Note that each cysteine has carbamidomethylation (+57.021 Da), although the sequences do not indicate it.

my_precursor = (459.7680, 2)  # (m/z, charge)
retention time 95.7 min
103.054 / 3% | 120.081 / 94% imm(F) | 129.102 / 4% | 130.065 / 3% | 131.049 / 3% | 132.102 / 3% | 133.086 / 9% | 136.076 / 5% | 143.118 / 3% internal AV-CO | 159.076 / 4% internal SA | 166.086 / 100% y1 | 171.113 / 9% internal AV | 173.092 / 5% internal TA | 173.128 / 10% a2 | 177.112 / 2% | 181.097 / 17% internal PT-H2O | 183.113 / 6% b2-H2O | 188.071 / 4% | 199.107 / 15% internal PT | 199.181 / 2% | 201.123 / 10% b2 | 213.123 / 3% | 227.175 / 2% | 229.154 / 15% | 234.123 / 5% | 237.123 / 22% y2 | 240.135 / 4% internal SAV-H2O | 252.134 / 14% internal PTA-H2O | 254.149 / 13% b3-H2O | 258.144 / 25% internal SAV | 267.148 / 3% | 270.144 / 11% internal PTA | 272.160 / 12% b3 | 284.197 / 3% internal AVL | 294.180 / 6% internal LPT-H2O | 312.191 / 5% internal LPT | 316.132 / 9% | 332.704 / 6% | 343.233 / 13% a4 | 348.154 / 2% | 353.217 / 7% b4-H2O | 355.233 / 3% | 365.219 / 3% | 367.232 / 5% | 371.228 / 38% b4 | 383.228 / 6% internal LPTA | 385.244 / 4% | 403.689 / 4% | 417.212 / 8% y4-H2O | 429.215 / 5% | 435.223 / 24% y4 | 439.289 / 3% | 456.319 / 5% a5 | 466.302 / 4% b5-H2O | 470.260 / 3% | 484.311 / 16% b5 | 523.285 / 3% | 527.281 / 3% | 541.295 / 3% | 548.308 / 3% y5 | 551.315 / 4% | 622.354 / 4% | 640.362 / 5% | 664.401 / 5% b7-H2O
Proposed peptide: ISAVLPTAF [0.99]
Modifications: none | Formula: C44H71N9O12 | Calculated monoisotopic mass: 917.5222 Da | Precursor mass error: -0.8 ppm | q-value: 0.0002 | Source protein: Ganglioside-induced differentiation-associated protein 1 (GDAP1, Q8TB36) | Protein positions: 301-309

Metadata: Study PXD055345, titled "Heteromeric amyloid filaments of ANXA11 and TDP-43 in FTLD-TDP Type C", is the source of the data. The sample derives from Homo sapiens. The sample: material: prefrontal cortex, sarkosyl-insoluble filament extract; clinical group: FTLD-TDP type C; extract: sarkosyl-insoluble, chymotrypsin digest; fraction: 4. Protein cleavage by chymotrypsin. Instrument: Q Exactive Plus; fragmentation: HCD.